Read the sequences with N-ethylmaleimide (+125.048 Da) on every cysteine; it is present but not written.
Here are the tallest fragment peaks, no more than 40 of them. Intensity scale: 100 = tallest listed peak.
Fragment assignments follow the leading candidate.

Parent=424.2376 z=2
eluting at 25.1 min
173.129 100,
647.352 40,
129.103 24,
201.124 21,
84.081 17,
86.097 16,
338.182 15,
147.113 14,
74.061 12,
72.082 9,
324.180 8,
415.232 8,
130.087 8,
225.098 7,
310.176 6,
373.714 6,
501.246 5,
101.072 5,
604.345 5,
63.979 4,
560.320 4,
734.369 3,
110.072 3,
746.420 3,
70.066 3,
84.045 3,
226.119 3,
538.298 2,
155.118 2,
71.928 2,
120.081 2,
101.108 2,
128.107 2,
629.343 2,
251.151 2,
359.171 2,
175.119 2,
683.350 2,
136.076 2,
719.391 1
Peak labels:
- 173.129: a2
- 647.352: y5
- 129.103: y1-18
- 201.124: b2
- 84.081: imm. K-17
- 86.097: imm. L/I
- 338.182: int(SHL)
- 147.113: y1
- 74.061: a1
- 72.082: imm. V
- 324.180: y5^2
- 415.232: parent-18^2
- 130.087: y1-17
- 225.098: int(SH)
- 310.176: y2
- 373.714: y6^2
- 501.246: int(SHLY)
- 560.320: y4
- 110.072: imm. H
- 746.420: y6
- 538.298: b5
- 101.108: imm. K
- 629.343: y5-18
- 251.151: int(HL)
- 683.350: b6-18
- 136.076: imm. Y
Top hit: TVSHLYK
Confidence: 99%
Other contenders: none close
Mods: none | Chemical formula: C39H62N10O11 | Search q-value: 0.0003 | Measured neutral mass: 846.461 Da | Order not shown by the fragments: H4-L5

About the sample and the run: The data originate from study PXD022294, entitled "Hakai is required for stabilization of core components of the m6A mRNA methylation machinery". organism=Drosophila melanogaster. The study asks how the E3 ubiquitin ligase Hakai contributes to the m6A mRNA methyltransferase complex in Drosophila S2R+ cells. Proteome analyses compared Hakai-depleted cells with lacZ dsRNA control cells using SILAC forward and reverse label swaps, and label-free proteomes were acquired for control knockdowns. The protease here was trypsin. Instrument = Q Exactive Plus; fragmentation = HCD.